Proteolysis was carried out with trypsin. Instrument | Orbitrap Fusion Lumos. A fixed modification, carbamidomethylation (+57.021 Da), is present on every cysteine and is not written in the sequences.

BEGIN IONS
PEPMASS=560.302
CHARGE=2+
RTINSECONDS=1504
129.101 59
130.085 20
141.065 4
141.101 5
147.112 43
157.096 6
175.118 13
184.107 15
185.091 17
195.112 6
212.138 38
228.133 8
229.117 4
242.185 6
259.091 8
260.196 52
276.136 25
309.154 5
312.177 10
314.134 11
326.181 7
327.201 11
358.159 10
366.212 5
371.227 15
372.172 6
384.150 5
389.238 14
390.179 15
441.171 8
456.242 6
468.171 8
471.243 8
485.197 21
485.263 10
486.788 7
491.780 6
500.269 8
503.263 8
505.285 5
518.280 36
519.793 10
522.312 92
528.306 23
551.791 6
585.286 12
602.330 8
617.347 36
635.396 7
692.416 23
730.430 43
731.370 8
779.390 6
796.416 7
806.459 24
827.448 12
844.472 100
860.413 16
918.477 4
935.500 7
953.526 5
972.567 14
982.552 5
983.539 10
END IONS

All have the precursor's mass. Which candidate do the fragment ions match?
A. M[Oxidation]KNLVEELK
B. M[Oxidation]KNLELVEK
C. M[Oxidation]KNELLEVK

A, that is, M[Oxidation]KNLVEELK. Count the b and y ions that match: 15 for A, 9 for B and 7 for C.

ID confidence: 99%
Fragment ions: y7+ = 844.472; y1-H2O+ = 129.101; y2+ = 260.196; y6+ = 730.430; y1+ = 147.112; b2-CH4SO+ = 212.138; y5+ = 617.347; y4+ = 518.280; b2+ = 276.136; prec-CH4SO++ = 528.306; y1-NH3+ = 130.085; b7+ = 860.413; y3-H2O+ = 371.227; b3+ = 390.179; y3+ = 389.238; y8+ = 972.567; y7-NH3+ = 827.448; internal NLV = 327.201; internal VEE = 358.159; internal NL = 228.133; y4-H2O+ = 500.269; internal LVEE = 471.243; b5+ = 602.330; b4+ = 503.263; internal EE = 259.091; b6+ = 731.370; b3-CH4SO+ = 326.181; y8++ = 486.788; b7-CH4SO+ = 796.416; y2-H2O+ = 242.185; prec-NH3++ = 551.791; b3-H2O+ = 372.172; internal NLVE = 456.242; internal VE = 229.117